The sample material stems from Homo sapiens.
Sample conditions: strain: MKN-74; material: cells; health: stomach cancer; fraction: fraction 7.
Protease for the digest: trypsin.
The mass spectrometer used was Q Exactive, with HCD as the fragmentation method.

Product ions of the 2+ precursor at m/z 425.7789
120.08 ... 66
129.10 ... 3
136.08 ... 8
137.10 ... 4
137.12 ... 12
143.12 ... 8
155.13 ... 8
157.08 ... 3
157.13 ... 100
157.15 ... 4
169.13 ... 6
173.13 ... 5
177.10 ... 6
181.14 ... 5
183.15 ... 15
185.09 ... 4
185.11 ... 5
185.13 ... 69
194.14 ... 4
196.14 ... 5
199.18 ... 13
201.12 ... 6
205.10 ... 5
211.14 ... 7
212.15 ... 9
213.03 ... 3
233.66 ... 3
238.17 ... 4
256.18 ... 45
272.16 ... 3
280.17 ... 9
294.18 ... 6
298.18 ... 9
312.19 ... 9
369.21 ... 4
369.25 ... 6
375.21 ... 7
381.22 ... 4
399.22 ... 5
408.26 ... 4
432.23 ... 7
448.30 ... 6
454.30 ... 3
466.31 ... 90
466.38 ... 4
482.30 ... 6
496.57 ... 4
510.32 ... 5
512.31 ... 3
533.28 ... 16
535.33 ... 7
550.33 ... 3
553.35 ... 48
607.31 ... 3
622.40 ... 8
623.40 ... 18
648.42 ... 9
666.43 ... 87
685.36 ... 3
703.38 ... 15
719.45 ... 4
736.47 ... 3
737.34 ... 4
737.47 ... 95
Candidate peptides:
  IALSPITK[+8.0142]: 0.99
Mods: a heavy SILAC label on K8
Elemental formula: C33[13C]6H71N7[15N]2O11
Theoretical neutral mass: 849.5415 Da
Matched intensity: 71%
Bonds covered: 7 of 7
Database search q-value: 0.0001
Protein: Nuclear pore complex protein Nup133 (NUP133, Q8WUM0)
Species: Homo sapiens
Residues whose order the peaks leave open: none
Peak assignments:
157.13  a(2)
737.47  y(7)
466.31  y(4)
666.43  y(6)
185.13  b(2)
553.35  y(5)
256.18  y(2)
183.15  internal PI-CO
137.12  y(1)-H2O
298.18  internal LSP
312.19  internal PIT
280.17  internal LSP-H2O
648.42  y(6)-H2O
155.13  y(1)
535.33  y(5)-H2O
211.14  internal PI
201.12  internal LS
294.18  internal PIT-H2O
448.30  y(4)-H2O
482.30  b(5)
173.13  internal LS-CO
399.22  internal SPIT
185.09  internal SP
369.21  internal ALSP
238.17  y(2)-H2O
719.45  y(7)-H2O
233.66  y(4)^2
272.16  internal ALS
454.30  a(5)